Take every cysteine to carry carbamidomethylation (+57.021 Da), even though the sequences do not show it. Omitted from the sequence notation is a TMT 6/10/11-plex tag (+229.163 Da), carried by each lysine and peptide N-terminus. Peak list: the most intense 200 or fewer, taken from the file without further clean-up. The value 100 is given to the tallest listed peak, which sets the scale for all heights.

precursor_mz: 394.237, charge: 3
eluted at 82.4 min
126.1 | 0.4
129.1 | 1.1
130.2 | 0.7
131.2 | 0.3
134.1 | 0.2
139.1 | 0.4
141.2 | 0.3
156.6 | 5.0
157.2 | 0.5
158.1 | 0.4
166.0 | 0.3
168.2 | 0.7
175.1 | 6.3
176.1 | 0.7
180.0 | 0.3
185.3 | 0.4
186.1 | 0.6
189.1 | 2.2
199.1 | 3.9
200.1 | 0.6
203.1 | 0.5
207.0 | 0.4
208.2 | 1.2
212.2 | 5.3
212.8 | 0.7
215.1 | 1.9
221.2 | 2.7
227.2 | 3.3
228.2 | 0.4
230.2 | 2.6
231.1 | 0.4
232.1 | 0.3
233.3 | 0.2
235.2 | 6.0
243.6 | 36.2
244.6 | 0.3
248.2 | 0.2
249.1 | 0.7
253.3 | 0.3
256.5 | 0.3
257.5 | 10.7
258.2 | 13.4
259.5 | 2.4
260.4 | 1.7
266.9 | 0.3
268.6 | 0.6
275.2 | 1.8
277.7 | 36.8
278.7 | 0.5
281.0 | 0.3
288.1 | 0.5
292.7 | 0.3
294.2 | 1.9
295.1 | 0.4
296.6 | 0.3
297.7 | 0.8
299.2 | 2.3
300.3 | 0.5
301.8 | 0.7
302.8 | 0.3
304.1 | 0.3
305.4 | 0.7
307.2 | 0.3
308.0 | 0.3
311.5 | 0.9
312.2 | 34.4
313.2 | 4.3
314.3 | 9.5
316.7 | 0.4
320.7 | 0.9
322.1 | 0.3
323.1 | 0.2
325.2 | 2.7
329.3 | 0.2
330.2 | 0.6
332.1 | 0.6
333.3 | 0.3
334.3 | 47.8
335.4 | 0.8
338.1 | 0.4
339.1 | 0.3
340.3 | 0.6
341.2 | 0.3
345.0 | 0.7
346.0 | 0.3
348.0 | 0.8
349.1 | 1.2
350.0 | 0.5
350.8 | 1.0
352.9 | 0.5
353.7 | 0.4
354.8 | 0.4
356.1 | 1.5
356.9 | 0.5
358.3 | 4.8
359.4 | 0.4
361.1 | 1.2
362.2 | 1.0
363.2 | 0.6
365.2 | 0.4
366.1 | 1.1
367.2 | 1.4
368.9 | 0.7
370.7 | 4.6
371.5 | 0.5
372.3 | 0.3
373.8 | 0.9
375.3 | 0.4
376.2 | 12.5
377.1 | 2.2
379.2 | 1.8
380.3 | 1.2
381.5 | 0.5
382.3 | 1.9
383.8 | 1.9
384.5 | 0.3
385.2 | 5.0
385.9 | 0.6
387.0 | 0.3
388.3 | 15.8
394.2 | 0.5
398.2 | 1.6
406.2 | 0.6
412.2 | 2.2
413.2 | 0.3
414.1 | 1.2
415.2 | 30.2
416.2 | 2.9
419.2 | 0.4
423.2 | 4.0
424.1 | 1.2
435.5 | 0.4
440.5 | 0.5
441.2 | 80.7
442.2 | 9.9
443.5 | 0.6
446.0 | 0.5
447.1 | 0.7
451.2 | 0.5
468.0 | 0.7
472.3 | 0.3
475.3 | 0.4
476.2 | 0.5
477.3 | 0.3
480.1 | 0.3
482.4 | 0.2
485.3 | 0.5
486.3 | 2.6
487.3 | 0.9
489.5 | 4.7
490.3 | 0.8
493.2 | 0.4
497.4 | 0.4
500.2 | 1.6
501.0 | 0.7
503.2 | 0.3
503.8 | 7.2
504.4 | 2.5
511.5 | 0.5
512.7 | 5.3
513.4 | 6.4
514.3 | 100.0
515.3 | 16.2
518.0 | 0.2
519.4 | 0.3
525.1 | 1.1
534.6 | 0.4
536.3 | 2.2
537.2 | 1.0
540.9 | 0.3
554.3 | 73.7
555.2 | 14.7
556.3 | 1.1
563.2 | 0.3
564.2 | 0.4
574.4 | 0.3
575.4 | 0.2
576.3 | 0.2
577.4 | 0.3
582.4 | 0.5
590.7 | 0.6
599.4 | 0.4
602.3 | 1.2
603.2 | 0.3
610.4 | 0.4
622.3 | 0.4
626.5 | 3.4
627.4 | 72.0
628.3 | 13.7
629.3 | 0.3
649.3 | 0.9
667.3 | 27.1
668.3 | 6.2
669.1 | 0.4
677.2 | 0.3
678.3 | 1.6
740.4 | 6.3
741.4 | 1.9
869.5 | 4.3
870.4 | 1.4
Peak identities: 175.1 is y1, 312.2 is y2, 156.6 is y2++, 441.2 is y3, 221.2 is y3++, 554.3 is y4, 277.7 is y4++, 667.3 is y5, 334.3 is y5++, 412.2 is y7++, 358.3 is b1, 415.2 is b2, 514.3 is b3, 627.4 is b4, 314.3 is b4++, 740.4 is b5, 370.7 is b5++, 869.5 is b6, 503.8 is b7++, 423.2 is y3-H2O, 536.3 is y4-H2O, 325.2 is y5-H2O++, 486.3 is a3, 388.3 is prec-H2O+++, 359.4 is b1 isotope, 416.2 is b2 isotope, 424.1 is y3-H2O isotope, 442.2 is y3 isotope, 515.3 is b3 isotope, 537.2 is y4-H2O isotope, 555.2 is y4 isotope, 628.3 is b4 isotope, 668.3 is y5 isotope, 741.4 is b5 isotope, 870.4 is b6 isotope
First choice: QGVLLEHR
ID confidence: 99%
Modifications: only the fixed ones | Chemical formula: C49[13C]4H90N15[15N]O14 | Share of listed intensity explained: 75% | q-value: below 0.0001 | Neutral mass: 1179.689 Da

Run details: Sample: Rattus norvegicus. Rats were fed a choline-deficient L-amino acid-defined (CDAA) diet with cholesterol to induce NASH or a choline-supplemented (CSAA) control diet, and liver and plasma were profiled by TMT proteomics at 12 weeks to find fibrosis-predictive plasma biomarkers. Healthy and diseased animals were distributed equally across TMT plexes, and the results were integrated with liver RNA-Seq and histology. Experimental condition: strain: Han Wistar (RjHan:WI); time: 12 weeks on diet; diet: CDAA and CSAA animals mixed in one TMT plex. Proteins were cut into peptides with trypsin. Instrument used: Orbitrap Fusion Lumos. Fragmentation used: CID. Fragment tolerance: 0.5 m/z.